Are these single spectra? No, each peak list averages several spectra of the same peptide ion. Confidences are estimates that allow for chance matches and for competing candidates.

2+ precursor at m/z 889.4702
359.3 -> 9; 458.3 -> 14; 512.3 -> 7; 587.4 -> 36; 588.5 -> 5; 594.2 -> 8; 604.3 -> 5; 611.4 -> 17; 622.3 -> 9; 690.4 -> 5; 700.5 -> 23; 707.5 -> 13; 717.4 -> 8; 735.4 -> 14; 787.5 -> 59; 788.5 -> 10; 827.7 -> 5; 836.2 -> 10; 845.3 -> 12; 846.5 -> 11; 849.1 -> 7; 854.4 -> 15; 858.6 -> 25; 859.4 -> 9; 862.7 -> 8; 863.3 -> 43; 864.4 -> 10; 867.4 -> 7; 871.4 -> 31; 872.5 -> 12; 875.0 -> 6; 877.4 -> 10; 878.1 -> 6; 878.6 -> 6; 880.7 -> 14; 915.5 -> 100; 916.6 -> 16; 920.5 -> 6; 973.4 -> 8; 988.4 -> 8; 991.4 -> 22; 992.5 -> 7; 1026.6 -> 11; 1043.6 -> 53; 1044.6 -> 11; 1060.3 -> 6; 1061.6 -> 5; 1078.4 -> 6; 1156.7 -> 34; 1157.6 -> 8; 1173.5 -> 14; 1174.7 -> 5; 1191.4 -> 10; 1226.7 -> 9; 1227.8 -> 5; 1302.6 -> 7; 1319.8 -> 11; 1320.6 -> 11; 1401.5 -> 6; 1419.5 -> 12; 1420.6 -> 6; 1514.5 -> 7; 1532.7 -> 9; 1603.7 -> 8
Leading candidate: ITDEYLQGASIEVLAR
Match confidence: almost certain, 99%
Modified residues: none; Elemental formula: C78H128N20O27; Calculated mass: 1776.9258 Da; Backbone bonds with an ion: 12 of 15; Protein's organism: Schizosaccharomyces pombe
Peaks accounted for: 359.3 = y3, 458.3 = y4, 587.4 = y5, 588.5 = y5 13C, 594.2 = a5, 604.3 = b5-H2O, 622.3 = b5, 700.5 = y6, 717.4 = b6-H2O, 735.4 = b6, 787.5 = y7, 788.5 = y7 13C, 845.3 = b7-H2O, 858.6 = y8, 859.4 = y8 13C, 863.3 = b7, 864.4 = b7 13C, 880.7 = p-H2O²⁺, 915.5 = y9, 916.6 = y9 13C, 920.5 = b8, 973.4 = b9-H2O, 991.4 = b9, 992.5 = b9 13C, 1026.6 = y10-NH3, 1043.6 = y10, 1044.6 = y10 13C, 1061.6 = b10-NH3, 1078.4 = b10, 1156.7 = y11, 1157.6 = y11 13C, 1302.6 = b12-H2O, 1319.8 = y12, 1532.7 = b14, 1603.7 = b15

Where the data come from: The sample under study is from Schizosaccharomyces pombe. These are CID spectra. The fragment scans are low resolution (about ±0.5 m/z).